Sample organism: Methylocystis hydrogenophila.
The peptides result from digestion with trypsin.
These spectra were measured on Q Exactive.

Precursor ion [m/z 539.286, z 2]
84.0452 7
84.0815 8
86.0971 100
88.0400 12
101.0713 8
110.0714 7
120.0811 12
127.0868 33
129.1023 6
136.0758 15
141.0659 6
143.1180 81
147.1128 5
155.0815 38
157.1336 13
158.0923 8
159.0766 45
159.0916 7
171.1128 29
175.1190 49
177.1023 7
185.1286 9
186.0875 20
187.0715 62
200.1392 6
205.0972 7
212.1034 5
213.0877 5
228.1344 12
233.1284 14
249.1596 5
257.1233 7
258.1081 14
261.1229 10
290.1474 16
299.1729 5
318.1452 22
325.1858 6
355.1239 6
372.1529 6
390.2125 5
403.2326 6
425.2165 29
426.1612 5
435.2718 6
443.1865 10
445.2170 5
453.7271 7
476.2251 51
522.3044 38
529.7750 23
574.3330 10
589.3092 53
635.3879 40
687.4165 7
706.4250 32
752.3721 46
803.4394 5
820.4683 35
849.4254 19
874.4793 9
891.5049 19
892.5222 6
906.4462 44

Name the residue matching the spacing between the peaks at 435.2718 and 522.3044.
Spacing 87.0326 -> serine (S), residue mass 87.0320.

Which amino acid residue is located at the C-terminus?
R = arginine.

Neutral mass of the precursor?
(m/z − 1.00728) × 2 = 1076.557 Da.

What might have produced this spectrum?
DAANALSFIR
How sure: firm

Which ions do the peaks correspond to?
175.1190 = y1, 435.2718 = y3, 522.3044 = y4, 635.3879 = y5, 706.4250 = y6, 820.4683 = y7, 891.5049 = y8, 187.0715 = b2, 258.1081 = b3, 372.1529 = b4, 443.1865 = b5, 158.0923 = y1-NH3, 803.4394 = y7-NH3, 874.4793 = y8-NH3, 355.1239 = b4-NH3, 426.1612 = b5-NH3, 88.0400 = a1, 159.0766 = a2, 157.1336 = internal AL-CO, 185.1286 = internal AL, 186.0875 = internal AN, 257.1233 = internal AAN, 299.1729 = internal NAL, 86.0971 = imm. L/I, 120.0811 = imm. F

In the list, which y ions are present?
y1, y3, y4, y5, y6, y7 and y8.